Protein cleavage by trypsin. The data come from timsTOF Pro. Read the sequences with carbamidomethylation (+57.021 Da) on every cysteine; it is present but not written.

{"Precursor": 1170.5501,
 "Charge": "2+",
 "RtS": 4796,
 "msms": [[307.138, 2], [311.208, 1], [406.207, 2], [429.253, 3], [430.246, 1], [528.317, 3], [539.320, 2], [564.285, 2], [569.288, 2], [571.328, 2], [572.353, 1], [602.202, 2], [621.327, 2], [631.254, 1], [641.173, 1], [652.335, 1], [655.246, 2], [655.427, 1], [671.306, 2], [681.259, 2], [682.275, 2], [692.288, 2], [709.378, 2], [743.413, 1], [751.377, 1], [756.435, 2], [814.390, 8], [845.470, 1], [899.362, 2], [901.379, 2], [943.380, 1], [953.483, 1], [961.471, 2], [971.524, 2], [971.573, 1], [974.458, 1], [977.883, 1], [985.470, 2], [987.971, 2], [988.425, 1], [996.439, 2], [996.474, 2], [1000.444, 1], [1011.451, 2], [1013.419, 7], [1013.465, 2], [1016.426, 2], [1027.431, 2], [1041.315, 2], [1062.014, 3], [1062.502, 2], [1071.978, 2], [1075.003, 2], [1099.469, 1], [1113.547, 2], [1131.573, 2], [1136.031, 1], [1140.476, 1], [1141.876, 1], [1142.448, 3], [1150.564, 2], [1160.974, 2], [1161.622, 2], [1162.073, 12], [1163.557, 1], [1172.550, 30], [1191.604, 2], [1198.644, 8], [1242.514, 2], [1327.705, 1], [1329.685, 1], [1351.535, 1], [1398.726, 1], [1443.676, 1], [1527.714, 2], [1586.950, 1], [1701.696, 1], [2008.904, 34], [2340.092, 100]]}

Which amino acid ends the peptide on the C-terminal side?
Lysine, i.e. K.

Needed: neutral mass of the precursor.
(m/z − 1.00728) × 2 = 2339.086 Da.

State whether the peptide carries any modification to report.
No, none.

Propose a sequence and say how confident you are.
AFIPVLDQSQVEAGGFCDVCK
Confidence: very high, 99%
Lower-ranked matches: nothing close

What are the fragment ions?
y2 (307.138), y3 (406.207), y5 (681.259), y9 (1013.419), y10 (1142.448), y18 (2008.904), b4 (429.253), b5 (528.317), b7 (756.435), b9 (971.524), b11 (1198.644), b12 (1327.705), b13 (1398.726), y18-17(2+) (996.439), precursor (2340.092)

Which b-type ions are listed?
b4, b5, b7, b9, b11, b12 and b13.

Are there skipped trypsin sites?
The peptide contains none.